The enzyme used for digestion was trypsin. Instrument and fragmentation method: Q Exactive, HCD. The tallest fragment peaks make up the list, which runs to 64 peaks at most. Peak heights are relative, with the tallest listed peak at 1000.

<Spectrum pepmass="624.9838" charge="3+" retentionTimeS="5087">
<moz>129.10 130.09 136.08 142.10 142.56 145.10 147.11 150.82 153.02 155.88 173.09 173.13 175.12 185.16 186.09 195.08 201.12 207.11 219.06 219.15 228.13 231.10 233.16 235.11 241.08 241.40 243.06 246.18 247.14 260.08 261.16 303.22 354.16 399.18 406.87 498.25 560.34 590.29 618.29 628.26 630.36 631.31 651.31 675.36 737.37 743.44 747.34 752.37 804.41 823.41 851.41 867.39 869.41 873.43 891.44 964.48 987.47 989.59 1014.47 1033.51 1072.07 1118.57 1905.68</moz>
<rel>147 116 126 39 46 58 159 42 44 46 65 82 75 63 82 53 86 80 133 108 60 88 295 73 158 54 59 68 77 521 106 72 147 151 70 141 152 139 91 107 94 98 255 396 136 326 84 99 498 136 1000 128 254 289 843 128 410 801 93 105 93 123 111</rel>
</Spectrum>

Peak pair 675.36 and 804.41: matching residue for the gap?
They sit 129.05 apart, and that matches glutamate (E) (residue mass 129.04).

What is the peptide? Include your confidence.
{"EEIVHFNISEDNTVVK": "firm, 99%"}

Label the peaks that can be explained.
| m/z | ion |
|---|---|
| 129.10 | y1-H2O |
| 130.09 | y1-NH3 |
| 147.11 | y1 |
| 173.13 | y3^2+ |
| 201.12 | int IS |
| 228.13 | int NI |
| 231.10 | a2 |
| 241.08 | b2-H2O |
| 246.18 | y2 |
| 354.16 | b3-H2O |
| 399.18 | int HFN |
| 560.34 | y5 |
| 590.29 | b5-H2O |
| 675.36 | y6 |
| 737.37 | b6-H2O |
| 804.41 | y7 |
| 851.41 | b7-H2O |
| 869.41 | b7 |
| 873.43 | y8-H2O |
| 891.44 | y8 |
| 964.48 | b8-H2O |
| 1118.57 | y10 |

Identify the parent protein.
Small subunit processome component 20 homolog (Utp20, Q5XG71), residues 987 to 1002.

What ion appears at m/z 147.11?
The ion y1 accounts for m/z 147.11: the last residue (K), charge 1+.

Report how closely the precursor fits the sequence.
Error in ppm: +1.6 (calculated m/z 624.9828).